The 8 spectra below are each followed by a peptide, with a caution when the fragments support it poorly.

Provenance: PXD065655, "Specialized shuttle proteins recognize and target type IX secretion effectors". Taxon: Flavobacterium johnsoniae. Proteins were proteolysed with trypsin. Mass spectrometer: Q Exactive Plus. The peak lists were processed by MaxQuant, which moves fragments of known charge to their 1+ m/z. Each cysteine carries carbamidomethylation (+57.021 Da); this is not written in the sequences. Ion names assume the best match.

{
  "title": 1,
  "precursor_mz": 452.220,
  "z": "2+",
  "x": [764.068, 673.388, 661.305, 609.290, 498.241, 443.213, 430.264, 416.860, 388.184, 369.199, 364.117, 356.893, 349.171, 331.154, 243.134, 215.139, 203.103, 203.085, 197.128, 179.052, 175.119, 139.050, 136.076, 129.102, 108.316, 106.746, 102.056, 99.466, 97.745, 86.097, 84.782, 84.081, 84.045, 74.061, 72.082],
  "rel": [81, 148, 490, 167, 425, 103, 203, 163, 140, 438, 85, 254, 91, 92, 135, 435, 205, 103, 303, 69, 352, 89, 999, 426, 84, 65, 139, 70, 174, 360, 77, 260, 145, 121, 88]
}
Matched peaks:
y1	175.12
y3	369.20
y4	498.24
y5	661.31
y5++	331.15
b2	243.13
b3-H2O	388.18
a1	102.06
a2	215.14
p-H2O++	443.21
E-H2O immonium	84.05
L/I immonium	86.10
Y immonium	136.08
Best hit: ELYEGHR - probable, 95%
Cleavages seen: 4 of 6
Precursor neutral mass: 902.425 Da
Order not shown by the fragments: E1-L2, G5-H6

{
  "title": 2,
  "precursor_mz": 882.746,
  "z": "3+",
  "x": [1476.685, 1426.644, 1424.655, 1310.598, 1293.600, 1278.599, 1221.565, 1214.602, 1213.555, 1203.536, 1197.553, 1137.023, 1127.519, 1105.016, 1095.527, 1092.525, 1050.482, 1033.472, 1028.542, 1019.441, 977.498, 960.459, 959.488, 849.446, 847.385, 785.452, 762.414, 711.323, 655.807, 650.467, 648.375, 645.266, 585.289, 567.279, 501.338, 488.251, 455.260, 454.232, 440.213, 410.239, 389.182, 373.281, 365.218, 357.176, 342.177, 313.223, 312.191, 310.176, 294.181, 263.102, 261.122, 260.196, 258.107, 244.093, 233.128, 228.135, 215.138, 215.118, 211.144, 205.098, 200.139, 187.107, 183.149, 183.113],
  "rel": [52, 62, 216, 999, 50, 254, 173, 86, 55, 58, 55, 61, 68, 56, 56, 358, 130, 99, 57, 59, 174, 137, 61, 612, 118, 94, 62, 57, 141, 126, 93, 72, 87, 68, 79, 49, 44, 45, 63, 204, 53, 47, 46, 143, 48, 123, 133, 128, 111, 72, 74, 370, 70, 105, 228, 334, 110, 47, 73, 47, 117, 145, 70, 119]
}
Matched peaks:
y2	260.20
y3	373.28
y4	501.34
y5	648.38
y6	762.41
y7	849.45
y8	977.50
y9	1092.53
y11	1278.60
b2	187.11
b12	1221.57
y7-CH4SO	785.45
y8-H2O	959.49
y11-CH4SO	1214.60
y13-CH4SO	1476.69
y20-H2O++	1127.52
b4-H2O	357.18
b5-H2O	454.23
b12-H2O	1203.54
internal TPL-H2O	294.18
internal TPL	312.19
internal M[+15.9949]QI	389.18
internal PLTASD	585.29
Best hit: VSSTPLTASDFDFGEDQSNM[+15.9949]QIIK - probable, 90%
Cleavages seen: 11 of 23
Precursor neutral mass: 2645.216 Da
Order not shown by the fragments: V1-S2, S3-D12, G14-E15, I23-K24

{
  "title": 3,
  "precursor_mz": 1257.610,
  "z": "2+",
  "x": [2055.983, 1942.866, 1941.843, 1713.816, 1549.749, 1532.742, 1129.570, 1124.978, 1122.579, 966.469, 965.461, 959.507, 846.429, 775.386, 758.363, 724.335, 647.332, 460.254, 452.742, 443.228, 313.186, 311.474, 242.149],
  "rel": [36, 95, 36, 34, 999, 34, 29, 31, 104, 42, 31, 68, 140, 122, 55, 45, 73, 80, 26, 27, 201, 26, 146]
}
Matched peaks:
y6	647.33
y7	775.39
y8	846.43
y9	959.51
y10	1122.58
y14	1549.75
b2	242.15
b3	313.19
b4	460.25
b8	965.46
y7-NH3	758.36
y14-NH3	1532.74
b4-NH3	443.23
Best hit: LQAFIDNYPNSEYLAQANESVK - probable, 90%
Cleavages seen: 9 of 21
Precursor neutral mass: 2513.205 Da
Order not shown by the fragments: L1-Q2, I5-Y8, P9-E12, A17-K22

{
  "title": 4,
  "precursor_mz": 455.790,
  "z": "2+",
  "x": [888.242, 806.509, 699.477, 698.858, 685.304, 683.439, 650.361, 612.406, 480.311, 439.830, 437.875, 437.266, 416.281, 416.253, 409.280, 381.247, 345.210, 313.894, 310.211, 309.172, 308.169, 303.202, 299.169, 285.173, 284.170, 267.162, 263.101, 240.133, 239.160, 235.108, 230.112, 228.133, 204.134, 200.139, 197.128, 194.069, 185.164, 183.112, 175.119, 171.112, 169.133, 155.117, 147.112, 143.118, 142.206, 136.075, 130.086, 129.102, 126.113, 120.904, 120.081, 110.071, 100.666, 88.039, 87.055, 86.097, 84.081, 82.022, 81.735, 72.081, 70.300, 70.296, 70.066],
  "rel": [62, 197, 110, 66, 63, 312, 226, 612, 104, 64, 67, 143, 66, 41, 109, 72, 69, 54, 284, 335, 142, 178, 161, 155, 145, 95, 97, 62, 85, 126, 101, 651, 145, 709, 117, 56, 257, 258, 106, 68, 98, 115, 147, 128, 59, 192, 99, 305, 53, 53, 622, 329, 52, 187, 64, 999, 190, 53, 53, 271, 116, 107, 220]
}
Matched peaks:
y1	147.11
y2	204.13
y3	303.20
y4	416.28
y6	612.41
y7	683.44
b2	228.13
b3	299.17
y1-H2O	129.10
y1-NH3	130.09
a1	87.06
a2	200.14
internal PV-CO	169.13
internal PV	197.13
internal PVL	310.21
internal LAPV	381.25
internal PVLV	409.28
P immonium	70.07
V immonium	72.08
K-NH3 immonium	84.08
L/I immonium	86.10
Best hit: NLAPVLVGK - secure, 99%
Cleavages seen: 6 of 8
Precursor neutral mass: 909.565 Da
Order not shown by the fragments: N1-L2, P4-V5

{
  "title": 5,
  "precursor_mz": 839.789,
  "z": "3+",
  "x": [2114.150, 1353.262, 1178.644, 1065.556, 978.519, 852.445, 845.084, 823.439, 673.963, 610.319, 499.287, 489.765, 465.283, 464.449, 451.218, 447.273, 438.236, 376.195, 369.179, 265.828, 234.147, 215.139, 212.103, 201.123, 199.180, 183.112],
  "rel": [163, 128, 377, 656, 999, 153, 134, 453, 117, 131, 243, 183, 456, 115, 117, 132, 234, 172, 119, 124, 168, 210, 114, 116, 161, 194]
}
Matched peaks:
y3	438.24
y9	978.52
y9++	489.77
y10	1065.56
y11	1178.64
b2	215.14
b5	499.29
b8	852.45
internal TV-H2O	183.11
internal TV	201.12
Best hit: ITVNAPQQSTISVISPSGSVIYQK - probable, 90%
Cleavages seen: 7 of 23
Precursor neutral mass: 2516.345 Da
Order not shown by the fragments: I1-T2, V3-A5, P6-Q8, S9-V13, P16-I21, Y22-K24

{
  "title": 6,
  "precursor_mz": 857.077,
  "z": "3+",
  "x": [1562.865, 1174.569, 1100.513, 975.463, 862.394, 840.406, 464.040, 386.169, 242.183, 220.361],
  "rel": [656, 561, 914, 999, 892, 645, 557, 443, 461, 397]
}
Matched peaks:
y7	862.39
y8	975.46
y10	1174.57
b2	242.18
internal DQAA	386.17
Best hit: LKEYDQAANSFQAQIDNNKEDK - uncertain, 60%; or other - uncertain, 40%
Precursor neutral mass: 2568.209 Da

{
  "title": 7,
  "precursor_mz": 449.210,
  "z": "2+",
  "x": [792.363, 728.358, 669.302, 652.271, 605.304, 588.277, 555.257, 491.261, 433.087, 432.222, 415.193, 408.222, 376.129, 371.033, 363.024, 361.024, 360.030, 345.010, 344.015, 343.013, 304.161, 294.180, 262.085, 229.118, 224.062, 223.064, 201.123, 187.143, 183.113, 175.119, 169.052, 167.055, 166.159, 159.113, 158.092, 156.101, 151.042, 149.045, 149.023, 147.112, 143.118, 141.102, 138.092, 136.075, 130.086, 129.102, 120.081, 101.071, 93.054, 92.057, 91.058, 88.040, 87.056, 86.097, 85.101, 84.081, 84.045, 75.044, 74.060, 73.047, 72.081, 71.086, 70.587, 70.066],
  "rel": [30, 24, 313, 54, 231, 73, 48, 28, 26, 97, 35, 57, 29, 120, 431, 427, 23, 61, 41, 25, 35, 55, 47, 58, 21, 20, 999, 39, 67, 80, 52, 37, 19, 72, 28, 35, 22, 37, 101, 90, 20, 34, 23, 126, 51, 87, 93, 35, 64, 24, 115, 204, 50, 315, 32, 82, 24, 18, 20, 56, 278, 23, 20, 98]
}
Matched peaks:
y1	147.11
y2	294.18
y3	408.22
y4	555.26
y5	669.30
b2	229.12
y1-H2O	129.10
y1-NH3	130.09
y4-CH4SO	491.26
y5-CH4SO	605.30
y5-NH3	652.27
a1	88.04
a2	201.12
internal NM[+15.9949]N	376.13
K-NH3 immonium	84.08
L/I immonium	86.10
N immonium	87.06
F immonium	120.08
Best hit: DLNM[+15.9949]NFK - secure, 99%
Cleavages seen: 5 of 6
Precursor neutral mass: 896.405 Da
Order not shown by the fragments: D1-L2

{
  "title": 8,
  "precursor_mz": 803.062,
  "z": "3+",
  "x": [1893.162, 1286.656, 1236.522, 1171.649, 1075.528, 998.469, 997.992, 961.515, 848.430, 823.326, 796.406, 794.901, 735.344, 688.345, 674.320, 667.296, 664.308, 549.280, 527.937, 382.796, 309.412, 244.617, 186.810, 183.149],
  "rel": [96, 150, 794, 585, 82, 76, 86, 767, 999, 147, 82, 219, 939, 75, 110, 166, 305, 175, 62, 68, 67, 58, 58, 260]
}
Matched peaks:
y4	549.28
y5	664.31
y6	735.34
y7	848.43
y8	961.52
y10	1171.65
b13	1236.52
b14++	667.30
Best hit: IGNEGANADHAADPILLADITCR - probable, 90%
Cleavages seen: 7 of 22
Precursor neutral mass: 2406.164 Da
Order not shown by the fragments: I1-D13, I20-R23